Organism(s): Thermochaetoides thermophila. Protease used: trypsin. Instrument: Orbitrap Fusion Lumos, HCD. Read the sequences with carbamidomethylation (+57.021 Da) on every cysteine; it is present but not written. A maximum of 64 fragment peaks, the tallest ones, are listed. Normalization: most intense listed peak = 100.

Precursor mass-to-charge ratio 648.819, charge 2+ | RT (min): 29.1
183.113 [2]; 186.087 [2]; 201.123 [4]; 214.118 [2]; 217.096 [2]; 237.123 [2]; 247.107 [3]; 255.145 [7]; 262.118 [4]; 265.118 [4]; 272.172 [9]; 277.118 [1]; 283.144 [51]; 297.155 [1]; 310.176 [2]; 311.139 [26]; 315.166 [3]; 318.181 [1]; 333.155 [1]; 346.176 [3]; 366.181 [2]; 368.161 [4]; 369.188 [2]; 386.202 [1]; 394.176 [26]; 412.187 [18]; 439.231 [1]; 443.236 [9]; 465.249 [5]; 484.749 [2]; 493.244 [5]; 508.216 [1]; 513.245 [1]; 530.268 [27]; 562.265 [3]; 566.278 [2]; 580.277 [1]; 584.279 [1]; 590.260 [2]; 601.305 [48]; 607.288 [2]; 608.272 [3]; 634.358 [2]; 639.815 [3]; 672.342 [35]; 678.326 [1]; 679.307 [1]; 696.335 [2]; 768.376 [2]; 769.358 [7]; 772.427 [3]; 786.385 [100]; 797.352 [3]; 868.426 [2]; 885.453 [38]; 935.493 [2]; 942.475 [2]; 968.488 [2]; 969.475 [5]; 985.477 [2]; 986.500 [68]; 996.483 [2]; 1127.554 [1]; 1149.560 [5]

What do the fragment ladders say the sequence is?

From precursor m/z 648.819 and charge 2+, the neutral mass comes to 1295.623 Da.

The y ladder begins at 19.018 (water plus a proton) and is read from the C-terminus:
y2 272.172: +253.154 = a gap, perhaps P + R
y4 443.236: +171.064 = a gap, perhaps G + N
y5 530.268: +87.032 = S
y6 601.305: +71.037 = A
y7 672.342: +71.037 = A
y8 786.385: +114.043 = N
y9 885.453: +99.068 = V
y10 986.500: +101.047 = T
y11 1149.560: +163.060 = Y
Between the last y ion and the whole peptide (MH+): 147.07 = F

We read the b series from the N-terminus, starting from a proton (1.007):
b2 311.139: +310.132 = a gap, perhaps F + Y
b3 412.187: +101.048 = T
b? 696.335: +284.148 = a gap, perhaps Q + R

Result: FYTVNAAS(171.064 Da)(253.154 Da), incomplete where a mass is shown.

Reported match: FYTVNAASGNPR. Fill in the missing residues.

171.064 = GN (calculated 171.064)
253.154 = PR (calculated 253.154)
Its calculated mass is 1295.626 Da, and the precursor gives 1295.623.

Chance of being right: 99%
Ions assigned:
mz,ion
183.113,int. TV-H2O
186.087,int. NA
201.123,int. TV
214.118,int. VN
237.123,int. YT-CO
247.107,int. YT-H2O
255.145,y2-NH3
265.118,int. YT
272.172,y2
283.144,a2
297.155,int. TVN-H2O
311.139,b2
315.166,int. TVN
369.188,y3-NH3
386.202,int. TVNA
394.176,b3-H2O
412.187,b3
443.236,y4
484.749,y10-H2O++
493.244,b4-H2O
513.245,y5-NH3
530.268,y5
566.278,y11-H2O++
584.279,y6-NH3
601.305,y6
607.288,b5-H2O
608.272,b5-NH3
639.815,precursor-H2O++
672.342,y7
678.326,b6-H2O
679.307,b6-NH3
696.335,b6
768.376,y8-H2O
769.358,y8-NH3
786.385,y8
868.426,y9-NH3
885.453,y9
968.488,y10-H2O
969.475,y10-NH3
986.500,y10
1149.560,y11